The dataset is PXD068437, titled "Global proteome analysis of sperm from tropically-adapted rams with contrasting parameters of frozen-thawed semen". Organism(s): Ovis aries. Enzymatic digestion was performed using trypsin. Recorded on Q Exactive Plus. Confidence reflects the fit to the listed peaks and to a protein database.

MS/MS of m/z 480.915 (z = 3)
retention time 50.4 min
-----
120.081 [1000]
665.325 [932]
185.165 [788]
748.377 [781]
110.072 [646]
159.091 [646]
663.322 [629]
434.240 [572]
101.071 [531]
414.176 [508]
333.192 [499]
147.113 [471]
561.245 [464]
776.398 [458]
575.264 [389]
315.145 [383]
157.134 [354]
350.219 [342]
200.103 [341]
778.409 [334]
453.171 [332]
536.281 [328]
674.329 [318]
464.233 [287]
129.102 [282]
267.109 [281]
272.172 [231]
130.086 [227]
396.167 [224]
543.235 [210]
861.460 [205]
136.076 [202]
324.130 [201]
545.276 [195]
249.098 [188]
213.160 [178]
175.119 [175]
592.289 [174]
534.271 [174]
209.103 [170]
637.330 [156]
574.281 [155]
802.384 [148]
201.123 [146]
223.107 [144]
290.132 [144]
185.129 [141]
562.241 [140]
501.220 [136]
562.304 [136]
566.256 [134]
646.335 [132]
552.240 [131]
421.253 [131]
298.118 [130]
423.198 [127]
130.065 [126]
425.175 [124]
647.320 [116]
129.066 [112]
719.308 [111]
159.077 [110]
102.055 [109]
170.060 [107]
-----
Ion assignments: 147.113 y1 +K | 333.192 y2 +W | 464.233 y3 +M | 592.289 y4 +Q | 663.322 y5 +A | 213.160 b2 +IV | 350.219 b3 +H | 421.253 b4 +A | 536.281 b5 +D | 665.325 b6 +E | 778.409 b7 +L | 129.102 y1-H2O | 130.086 y1-NH3 | 574.281 y4-H2O | 575.264 y4-NH3 | 647.320 b6-H2O | 185.165 a2 | 637.330 a6 | 157.134 int. LA-CO | 185.129 int. LA | 200.103 int. AQ | 209.103 int. HA | 324.130 int. HAD | 423.198 int. VHAD | 453.171 int. HADE | 101.071 imm Q | 102.055 imm E | 110.072 imm H | 159.091 imm W
Peptide call: IVHADELAQMWK
Assignment confidence: 0.99
Modifications: none
Elemental formula: C65H101N17O18S
Calculated mass: 1439.7231 Da
Explained intensity: 53%
Bonds covered: 10 of 11
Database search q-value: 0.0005
Protein: Coiled-coil domain-containing protein 14 (JEQ12_001430, A0A836D8K0)
Location: 84-95
Cleavage: one end was not made by the enzyme